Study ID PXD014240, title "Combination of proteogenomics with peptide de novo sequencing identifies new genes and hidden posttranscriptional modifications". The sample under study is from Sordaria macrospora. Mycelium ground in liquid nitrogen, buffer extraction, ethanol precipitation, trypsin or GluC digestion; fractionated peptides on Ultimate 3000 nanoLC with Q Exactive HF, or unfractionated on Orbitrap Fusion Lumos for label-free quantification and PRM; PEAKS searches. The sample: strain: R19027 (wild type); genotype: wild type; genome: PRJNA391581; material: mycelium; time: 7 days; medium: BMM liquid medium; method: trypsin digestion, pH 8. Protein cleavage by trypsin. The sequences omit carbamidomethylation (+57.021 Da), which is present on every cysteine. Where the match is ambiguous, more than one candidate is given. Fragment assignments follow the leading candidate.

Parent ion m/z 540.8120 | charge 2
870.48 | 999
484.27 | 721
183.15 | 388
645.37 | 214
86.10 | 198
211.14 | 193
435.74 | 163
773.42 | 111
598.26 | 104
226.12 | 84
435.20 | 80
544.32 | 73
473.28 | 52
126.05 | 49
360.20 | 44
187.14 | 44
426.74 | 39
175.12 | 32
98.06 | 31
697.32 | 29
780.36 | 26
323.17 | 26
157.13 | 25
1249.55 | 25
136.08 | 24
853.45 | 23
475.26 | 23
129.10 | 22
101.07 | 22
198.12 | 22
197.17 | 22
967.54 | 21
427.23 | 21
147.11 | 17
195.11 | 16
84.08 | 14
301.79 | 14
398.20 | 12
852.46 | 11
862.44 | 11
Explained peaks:
* 86.10 = imm(L/I)
* 101.07 = imm(Q)
* 175.12 = y1
* 183.15 = a2
* 195.11 = int. PP
* 198.12 = int. PQ-CO
* 211.14 = b2
* 226.12 = int. PQ
* 323.17 = int. PPQ
* 360.20 = y3
* 398.20 = int. PQTA
* 426.74 = y8-H2O^2
* 427.23 = y8-NH3^2
* 435.74 = y8^2
* 473.28 = y4
* 475.26 = y9-H2O^2
* 484.27 = y9^2
* 544.32 = y5
* 645.37 = y6
* 773.42 = y7
* 852.46 = y8-H2O
* 853.45 = y8-NH3
* 870.48 = y8
* 967.54 = y9
ID: LPPQTAIANR
Estimated confidence: high
Mass error: +0.7 ppm | Protein's organism: Sordaria macrospora | Residues the ladder does not order: A8-N9